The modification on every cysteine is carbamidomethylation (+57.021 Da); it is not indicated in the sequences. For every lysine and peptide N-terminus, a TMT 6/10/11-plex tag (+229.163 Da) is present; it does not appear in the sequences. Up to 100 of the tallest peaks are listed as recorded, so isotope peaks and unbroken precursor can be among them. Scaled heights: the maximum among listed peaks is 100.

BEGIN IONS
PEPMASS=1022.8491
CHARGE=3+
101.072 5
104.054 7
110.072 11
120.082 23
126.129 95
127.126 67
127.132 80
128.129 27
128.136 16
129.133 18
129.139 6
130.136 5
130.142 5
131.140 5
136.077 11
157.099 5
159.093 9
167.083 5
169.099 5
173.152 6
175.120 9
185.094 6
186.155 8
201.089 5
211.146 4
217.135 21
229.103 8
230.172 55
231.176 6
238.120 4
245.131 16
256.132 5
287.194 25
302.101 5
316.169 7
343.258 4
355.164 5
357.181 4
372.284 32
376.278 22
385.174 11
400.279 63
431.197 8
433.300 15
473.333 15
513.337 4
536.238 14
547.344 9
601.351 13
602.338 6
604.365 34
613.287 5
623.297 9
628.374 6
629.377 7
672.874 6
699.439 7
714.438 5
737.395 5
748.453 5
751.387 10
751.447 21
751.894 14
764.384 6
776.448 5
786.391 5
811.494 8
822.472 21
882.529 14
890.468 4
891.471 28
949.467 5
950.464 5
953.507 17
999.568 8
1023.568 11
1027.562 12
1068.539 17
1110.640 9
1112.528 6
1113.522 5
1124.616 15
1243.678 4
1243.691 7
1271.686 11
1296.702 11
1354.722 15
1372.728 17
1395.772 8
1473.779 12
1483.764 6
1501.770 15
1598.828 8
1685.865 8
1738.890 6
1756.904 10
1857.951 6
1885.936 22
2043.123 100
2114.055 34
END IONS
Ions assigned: 104.054 = immonium M, 120.082 = immonium F, 126.129 = tag reporter, 127.126 = tag reporter, 127.132 = tag reporter, 128.129 = tag reporter, 128.136 = tag reporter, 129.133 = tag reporter, 129.139 = tag reporter, 130.136 = tag reporter, 130.142 = tag reporter, 131.140 = tag reporter, 136.077 = immonium Y, 230.172 = cleaved tag, 231.176 = cleaved tag 13C, 238.120 = internal PSA-H2O, 256.132 = internal PSA, 376.278 = y1, 385.174 = internal EPSA, 431.197 = internal IDMA, 433.300 = y2, 547.344 = y3, 604.365 = y4, 613.287 = internal PSAEID, 751.387 = b10²⁺, 751.894 = b10²⁺ 13C, 822.472 = y6, 953.507 = y7, 999.568 = a6, 1027.562 = b6, 1068.539 = y8, 1124.616 = b7, 1243.691 = a8, 1271.686 = b8, 1354.722 = b9-H2O, 1372.728 = b9, 1473.779 = a10, 1483.764 = b10-H2O, 1501.770 = b10, 1598.828 = b11, 1685.865 = b12, 1738.890 = b13-H2O, 1756.904 = b13, 1857.951 = a14, 1885.936 = b14, 2114.055 = b16
Likeliest peptide: FRPSYFPFTEPSAEIDMAFGNGK
Probability correct: 99%
PTMs: only the fixed ones; Calculated monoisotopic mass: 3065.5363 Da; Neutral mass: 3065.525 Da; Stretches of unproven order: F1-F6, A18-F19

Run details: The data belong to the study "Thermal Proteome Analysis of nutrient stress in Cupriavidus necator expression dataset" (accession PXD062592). Species sampled: Cupriavidus necator H16. Enzyme: trypsin. Recorded on Q Exactive. Note that fragments of known charge are reported as if singly charged.